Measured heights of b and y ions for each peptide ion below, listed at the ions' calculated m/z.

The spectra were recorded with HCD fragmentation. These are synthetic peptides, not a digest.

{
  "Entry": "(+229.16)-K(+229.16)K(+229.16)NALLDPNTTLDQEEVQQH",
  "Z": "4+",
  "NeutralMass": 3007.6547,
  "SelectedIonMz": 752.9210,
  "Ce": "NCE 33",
  "msms": [[735.984,100,"b7++"],[490.992,67,"b7+++"],[561.357,16,"b9+++"],[678.471,13,"b6++"],[841.532,13,"b9++"],[621.929,11,"b5++"],[1012.433,10,"y8+"],[156.077,9,"y1+"],[595.040,8,"b10+++"],[511.262,7,"y4+"],[640.305,7,"y5+"],[412.194,6,"y3+"],[523.343,6,"b8+++"],[704.759,6,"b13+++"],[769.348,6,"y6+"],[414.955,5,"b5+++"],[284.135,4,"y2+"],[565.387,4,"b4++"],[892.056,4,"b10++"],[942.580,4,"b11++"],[1125.517,4,"y9+"],[452.650,3,"b6+++"],[1056.635,3,"b13++"],[529.868,2,"b3++"],[628.722,2,"b11+++"],[897.406,2,"y7+"],[377.260,1,"b4+++"],[784.511,1,"b8++"],[1226.565,1,"y10+"]]
}

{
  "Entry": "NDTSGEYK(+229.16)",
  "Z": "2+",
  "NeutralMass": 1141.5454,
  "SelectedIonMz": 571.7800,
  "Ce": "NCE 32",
  "msms": [[539.339,100,"y2+"],[812.435,91,"y5+"],[725.403,81,"y4+"],[376.276,75,"y1+"],[230.077,58,"b2+"],[913.483,26,"y6+"],[668.382,20,"y3+"],[331.125,19,"b3+"]]
}

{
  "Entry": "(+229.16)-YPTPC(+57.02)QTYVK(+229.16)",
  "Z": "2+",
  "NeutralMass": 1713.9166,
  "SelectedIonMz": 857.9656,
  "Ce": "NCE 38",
  "msms": [[393.234,100,"b1+"],[376.276,71,"y1+"],[1124.597,41,"y7+"],[475.344,36,"y2+"],[638.407,33,"y3+"],[1322.698,33,"y9+"],[739.455,32,"y4+"],[591.334,31,"b3+"],[867.514,14,"y5+"],[490.286,10,"b2+"],[562.802,10,"y7++"],[1027.544,7,"y6+"],[1225.645,6,"y8+"],[976.476,4,"b6+"],[1077.524,4,"b7+"],[1240.587,4,"b8+"],[1339.655,3,"b9+"],[661.852,2,"y9++"]]
}

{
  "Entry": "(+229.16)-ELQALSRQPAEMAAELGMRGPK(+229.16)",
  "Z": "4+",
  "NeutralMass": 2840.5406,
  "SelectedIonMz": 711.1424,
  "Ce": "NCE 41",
  "msms": [[530.350,100,"y3+"],[671.393,94,"b4+"],[494.302,91,"y7++"],[726.904,78,"b11++"],[359.213,69,"b1+"],[514.309,69,"b7++"],[600.355,66,"b3+"],[828.452,66,"y21+++"],[843.947,62,"y14++"],[376.276,50,"y1+"],[473.328,47,"y2+"],[784.477,47,"b5+"],[792.424,41,"b12++"],[827.943,41,"b13++"],[472.297,38,"b2+"],[863.461,38,"b14++"],[927.983,38,"b15++"],[695.381,25,"y11++"],[871.509,25,"b6+"],[578.338,22,"b8++"],[795.421,19,"y13++"],[629.861,16,"y10++"],[759.902,16,"y12++"],[874.513,16,"y6+"],[594.342,12,"y9++"],[662.383,12,"b10++"],[437.760,9,"y6++"],[1013.035,9,"b17++"],[1078.556,9,"b18++"],[1258.714,9,"y10+"],[343.729,6,"y4++"],[790.758,6,"y20+++"],[907.976,6,"y15++"],[984.525,6,"b16++"],[987.597,6,"y7+"],[1027.610,6,"b7+"],[1116.640,6,"y8+"],[1156.606,6,"b19++"],[1187.677,6,"y9+"],[1233.643,6,"b21++"],[237.168,3,"y2++"],[409.249,3,"y5++"],[558.823,3,"y8++"],[562.967,3,"y14+++"],[626.864,3,"b9++"],[724.392,3,"y18+++"],[771.407,3,"b19+++"],[1029.543,3,"y17++"]]
}

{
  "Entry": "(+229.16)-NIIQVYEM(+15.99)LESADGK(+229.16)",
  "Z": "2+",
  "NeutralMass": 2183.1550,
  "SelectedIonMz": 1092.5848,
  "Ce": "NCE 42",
  "msms": [[344.213,100,"b1+"],[433.297,81,"y2+"],[457.297,67,"b2+"],[698.440,62,"b4+"],[570.381,53,"b3+"],[797.508,19,"b5+"],[706.393,13,"y5+"],[376.276,12,"y1+"],[548.324,11,"y3+"],[619.361,10,"y4+"],[960.572,7,"b6+"],[1089.614,7,"b7+"],[835.436,6,"y6+"],[948.520,6,"y7+"]]
}

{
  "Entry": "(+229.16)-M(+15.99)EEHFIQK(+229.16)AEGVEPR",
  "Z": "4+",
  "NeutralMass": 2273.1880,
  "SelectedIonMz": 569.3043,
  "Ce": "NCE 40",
  "msms": [[272.172,100,"y2+"],[386.678,38,"b4++"],[678.396,38,"y10++"],[621.854,33,"y9++"],[175.119,26,"y1+"],[635.291,26,"b3+"],[751.930,23,"y11++"],[557.304,18,"y5+"],[557.825,15,"y8++"],[757.384,12,"y7+"],[772.350,11,"b4+"],[506.248,10,"b2+"],[460.213,7,"b5++"],[686.347,6,"y6+"],[377.206,4,"b1+"],[401.214,2,"y3+"],[500.283,2,"y4+"],[506.611,2,"b8+++"],[547.309,2,"y12+++"],[573.304,2,"b10+++"],[668.348,2,"b13+++"],[820.460,2,"y12++"],[516.755,1,"b6++"],[1114.642,1,"y8+"]]
}

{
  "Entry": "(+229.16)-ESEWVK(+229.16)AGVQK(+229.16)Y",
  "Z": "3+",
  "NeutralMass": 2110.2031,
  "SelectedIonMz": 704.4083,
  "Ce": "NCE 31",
  "msms": [[877.006,100,"y11++"],[609.350,83,"b6++"],[823.488,78,"y5+"],[768.969,71,"y9++"],[722.914,69,"b9++"],[894.525,62,"y6+"],[626.395,53,"y7++"],[644.869,53,"b7++"],[673.379,44,"b8++"],[575.287,43,"b3+"],[667.398,42,"y3+"],[860.435,40,"b5+"],[359.213,39,"b1+"],[761.367,38,"b4+"],[786.943,34,"b10++"],[539.339,28,"y2+"],[675.929,24,"y8++"],[766.466,17,"y4+"],[833.490,14,"y10++"],[446.245,11,"b2+"],[182.081,8,"y1+"]]
}

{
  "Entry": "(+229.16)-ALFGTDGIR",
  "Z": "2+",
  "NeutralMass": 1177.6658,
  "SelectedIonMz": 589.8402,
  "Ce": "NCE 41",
  "msms": [[345.224,100,"y3+"],[175.119,54,"y1+"],[301.207,45,"b1+"],[414.291,35,"b2+"],[834.456,21,"b6+"],[561.360,18,"b3+"],[891.477,15,"b7+"],[765.389,8,"y7+"],[878.473,7,"y8+"],[719.429,5,"b5+"],[288.203,3,"y2+"],[460.251,3,"y4+"]]
}

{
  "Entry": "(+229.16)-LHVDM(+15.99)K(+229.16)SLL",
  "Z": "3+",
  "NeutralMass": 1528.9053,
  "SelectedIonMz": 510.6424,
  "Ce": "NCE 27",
  "msms": [[480.313,100,"b2+"],[347.708,90,"b4++"],[421.226,35,"b5++"],[599.855,26,"b6++"],[240.660,19,"b2++"],[290.194,19,"b3++"],[579.382,16,"b3+"],[689.476,16,"y4+"],[643.371,13,"b7++"],[836.511,13,"y5+"],[951.538,13,"y6+"],[245.186,10,"y2+"],[699.913,10,"b8++"],[343.254,6,"b1+"],[476.273,6,"y6++"],[525.807,6,"y7++"],[694.409,6,"b4+"],[132.102,3,"y1+"]]
}

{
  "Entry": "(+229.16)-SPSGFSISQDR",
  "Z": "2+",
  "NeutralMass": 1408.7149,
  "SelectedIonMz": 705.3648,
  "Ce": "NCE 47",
  "msms": [[175.119,100,"y1+"],[317.202,38,"b1+"],[558.308,17,"b4+"],[792.409,9,"b6+"],[290.146,7,"y2+"],[505.237,5,"y4+"],[418.204,4,"y3+"],[501.287,4,"b3+"],[1093.527,3,"y10+"],[618.321,2,"y5+"],[909.442,2,"y8+"],[996.474,2,"y9+"]]
}